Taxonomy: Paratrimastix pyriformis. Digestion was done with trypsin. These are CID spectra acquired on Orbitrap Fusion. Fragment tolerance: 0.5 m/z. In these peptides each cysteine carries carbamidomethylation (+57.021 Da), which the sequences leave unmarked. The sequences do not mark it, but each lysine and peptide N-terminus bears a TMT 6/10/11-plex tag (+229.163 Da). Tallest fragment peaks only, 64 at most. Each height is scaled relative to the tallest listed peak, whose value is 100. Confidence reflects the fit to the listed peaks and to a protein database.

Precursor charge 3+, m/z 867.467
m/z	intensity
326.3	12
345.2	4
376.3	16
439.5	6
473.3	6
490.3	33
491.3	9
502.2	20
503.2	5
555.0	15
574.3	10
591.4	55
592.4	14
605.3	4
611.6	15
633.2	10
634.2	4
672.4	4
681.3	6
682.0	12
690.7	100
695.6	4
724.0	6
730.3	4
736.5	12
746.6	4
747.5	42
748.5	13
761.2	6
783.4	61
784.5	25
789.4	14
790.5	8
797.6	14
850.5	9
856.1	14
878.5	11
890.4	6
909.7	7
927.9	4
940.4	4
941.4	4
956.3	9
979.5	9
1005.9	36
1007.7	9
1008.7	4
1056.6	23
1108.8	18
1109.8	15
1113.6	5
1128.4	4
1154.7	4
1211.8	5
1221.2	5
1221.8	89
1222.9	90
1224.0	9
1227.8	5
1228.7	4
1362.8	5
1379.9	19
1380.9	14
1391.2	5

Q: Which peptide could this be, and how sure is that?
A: YYNIPVEIPAGFEMGVTNK, firm, 99%

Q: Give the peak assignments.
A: {"y1": 376.3, "y2": 490.3, "y3": 591.4, "y5": 747.5, "y6": 878.5, "y7": 1007.7, "y8": 1154.7, "y9": 1211.8, "y11": 1379.9, "y15++": 909.7, "b4": 783.4, "b6": 979.5, "b7": 1108.8, "b7++": 555.0, "b8": 1221.8, "b8++": 611.6, "b10++": 695.6, "b11++": 724.0, "b12++": 797.6, "b14++": 927.9, "b15++": 956.3, "b16++": 1005.9, "y2-NH3": 473.3, "y3-NH3": 574.3, "y4-H2O": 672.4, "y11-NH3": 1362.8, "y11++ or y4": 690.7, "y2 M+1": 491.3, "y3 M+1": 592.4, "y5 M+1": 748.5, "b4 M+1": 784.5, "y7 M+1": 1008.7, "b7 M+1": 1109.8, "y11 M+1": 1380.9}

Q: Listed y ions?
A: y1, y2, y3, y5, y6, y7, y8, y9, y11 and y15.

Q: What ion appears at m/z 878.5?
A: Peak m/z 878.5 -> y6: the last 6 residues (MGVTNK), charge 1+.

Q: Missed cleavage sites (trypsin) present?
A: No missed sites.

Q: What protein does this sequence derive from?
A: DNA helicase (PAPYR_5678, A0ABQ8ULA4), residues 922 to 940.